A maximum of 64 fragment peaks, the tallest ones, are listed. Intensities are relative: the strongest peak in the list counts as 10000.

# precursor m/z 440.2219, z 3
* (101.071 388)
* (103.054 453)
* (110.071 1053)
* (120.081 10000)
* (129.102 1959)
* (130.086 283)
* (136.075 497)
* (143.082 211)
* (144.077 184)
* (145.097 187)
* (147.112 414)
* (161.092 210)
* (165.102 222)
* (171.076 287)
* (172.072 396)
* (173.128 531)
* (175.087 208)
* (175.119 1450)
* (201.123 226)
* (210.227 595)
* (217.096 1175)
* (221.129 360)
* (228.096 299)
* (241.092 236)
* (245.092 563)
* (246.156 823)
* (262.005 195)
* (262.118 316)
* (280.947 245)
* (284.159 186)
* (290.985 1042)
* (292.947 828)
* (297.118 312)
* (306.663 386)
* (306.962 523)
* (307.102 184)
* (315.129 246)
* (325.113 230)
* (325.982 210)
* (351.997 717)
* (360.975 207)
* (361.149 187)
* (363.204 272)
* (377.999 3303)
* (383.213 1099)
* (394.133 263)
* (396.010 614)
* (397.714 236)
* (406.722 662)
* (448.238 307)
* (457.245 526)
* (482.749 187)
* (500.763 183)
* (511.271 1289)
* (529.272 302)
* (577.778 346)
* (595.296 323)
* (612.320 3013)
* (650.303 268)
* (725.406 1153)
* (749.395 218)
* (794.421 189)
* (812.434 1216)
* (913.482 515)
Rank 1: FNGSTSLTQHAR
Posterior probability: 99%
Monoisotopic mass: 1317.6426 Da
Precursor mass error: +1.0 ppm
Matched intensity: 61%
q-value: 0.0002
Observed mass: 1317.644 Da
Order taken from the database: F1-N2
Explained peaks:
120.08: immonium F
612.32: y5
175.12: y1
511.27: y4
812.43: y7
725.41: y6
383.21: y3
110.07: immonium H
246.16: y2
406.72: y7^2
245.09: b2-NH3
173.13: int SL-CO
457.25: y8^2
913.48: y8
172.07: int NG
101.07: immonium Q
306.66: y5^2
577.78: y11-NH3^2
595.30: y5-NH3
262.12: b2
448.24: y8-H2O^2
529.27: y10^2
363.20: y6^2
397.71: y7-H2O^2
201.12: int SL
794.42: y7-H2O
144.08: int NG-CO
500.76: y9^2

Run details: The digestion used trypsin. Acquisition was done on Q Exactive HF.